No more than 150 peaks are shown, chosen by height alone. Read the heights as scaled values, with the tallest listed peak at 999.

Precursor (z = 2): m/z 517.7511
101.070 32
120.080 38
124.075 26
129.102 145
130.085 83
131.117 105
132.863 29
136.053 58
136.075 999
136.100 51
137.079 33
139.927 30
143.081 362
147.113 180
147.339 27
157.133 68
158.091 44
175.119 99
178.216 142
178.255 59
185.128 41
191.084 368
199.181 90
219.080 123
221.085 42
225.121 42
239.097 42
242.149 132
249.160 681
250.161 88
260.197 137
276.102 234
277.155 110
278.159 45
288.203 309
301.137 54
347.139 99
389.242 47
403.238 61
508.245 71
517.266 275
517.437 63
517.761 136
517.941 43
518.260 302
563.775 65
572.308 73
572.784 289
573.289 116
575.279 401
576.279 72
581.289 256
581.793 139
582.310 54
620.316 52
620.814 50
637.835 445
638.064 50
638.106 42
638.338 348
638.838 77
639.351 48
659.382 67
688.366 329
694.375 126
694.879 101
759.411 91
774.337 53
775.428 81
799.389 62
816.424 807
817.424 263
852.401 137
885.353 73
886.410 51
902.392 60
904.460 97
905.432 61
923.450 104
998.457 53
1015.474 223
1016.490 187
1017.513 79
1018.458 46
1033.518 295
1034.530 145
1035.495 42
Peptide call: SMGALGDDLR
Reliability: very high, 99%
Monoisotopic mass: 1033.4862 Da; Precursor mass error: +1.4 ppm; Bonds covered: 6 of 9; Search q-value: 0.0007; Protein match: Uncharacterized protein (I4F81_008499, A0ACC3C7X7); Position in protein: 80-89; Stretches of unproven order: S1-M2, G6-D8
Annotation: y1-NH3 = 158.091 | y1 = 175.119 | a2 = 191.084 | b2 = 219.080 | int(GAL) = 242.149 | b3 = 276.102 | y2 = 288.203 | b4 = 347.139 | y5 = 575.279 | y5 13C = 576.279 | y6 = 688.366 | y8-NH3 = 799.389 | y8 = 816.424 | y8 13C = 817.424

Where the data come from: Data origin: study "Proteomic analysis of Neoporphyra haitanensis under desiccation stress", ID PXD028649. The sample derives from Pyropia haitanensis. Experimental condition: material: thalli; treatment: desiccation to 5% relative water content. The proteins had been digested by trypsin. These are HCD spectra acquired on Orbitrap Fusion Lumos.